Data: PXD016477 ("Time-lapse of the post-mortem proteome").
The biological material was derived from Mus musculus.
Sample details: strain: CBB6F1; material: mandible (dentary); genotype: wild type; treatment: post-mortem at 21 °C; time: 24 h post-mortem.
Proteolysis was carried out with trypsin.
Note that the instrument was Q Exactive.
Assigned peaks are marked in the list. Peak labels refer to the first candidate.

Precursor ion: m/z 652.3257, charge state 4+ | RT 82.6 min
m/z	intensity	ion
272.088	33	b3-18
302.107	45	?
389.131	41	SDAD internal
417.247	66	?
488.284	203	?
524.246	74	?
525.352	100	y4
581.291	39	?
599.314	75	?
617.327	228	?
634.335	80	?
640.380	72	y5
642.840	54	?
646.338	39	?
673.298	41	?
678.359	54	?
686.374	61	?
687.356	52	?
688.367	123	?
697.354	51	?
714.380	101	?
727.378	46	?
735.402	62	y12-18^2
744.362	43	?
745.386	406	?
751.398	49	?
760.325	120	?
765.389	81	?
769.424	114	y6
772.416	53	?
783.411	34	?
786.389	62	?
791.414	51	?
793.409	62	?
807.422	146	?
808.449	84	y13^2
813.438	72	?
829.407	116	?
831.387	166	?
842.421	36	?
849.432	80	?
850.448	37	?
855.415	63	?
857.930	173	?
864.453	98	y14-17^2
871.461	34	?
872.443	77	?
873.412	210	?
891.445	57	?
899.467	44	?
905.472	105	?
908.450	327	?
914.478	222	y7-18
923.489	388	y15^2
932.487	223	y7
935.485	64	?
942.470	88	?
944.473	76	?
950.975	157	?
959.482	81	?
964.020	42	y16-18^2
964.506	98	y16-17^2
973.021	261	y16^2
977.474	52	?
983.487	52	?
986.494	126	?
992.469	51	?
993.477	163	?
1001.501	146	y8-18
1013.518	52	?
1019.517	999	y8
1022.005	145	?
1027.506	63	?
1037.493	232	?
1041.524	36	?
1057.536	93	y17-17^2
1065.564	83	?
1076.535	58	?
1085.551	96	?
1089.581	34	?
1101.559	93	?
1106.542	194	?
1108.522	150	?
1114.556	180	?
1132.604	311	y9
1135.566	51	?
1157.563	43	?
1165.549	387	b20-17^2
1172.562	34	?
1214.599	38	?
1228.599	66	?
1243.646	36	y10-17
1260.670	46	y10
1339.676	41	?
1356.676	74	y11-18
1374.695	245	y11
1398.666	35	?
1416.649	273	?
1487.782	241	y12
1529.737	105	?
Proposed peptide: SSDADWVTEKLNQISYEDHKLK
Posterior probability: 0.99
Modified residues: none | Mass error: +2.9 ppm | Matched intensity: 38% | Backbone bonds with an ion: 12 of 21 | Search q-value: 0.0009 | Observed mass: 2605.274 Da | Order not fixed by the main ion series: S1-W6, T8-E9, H19-K22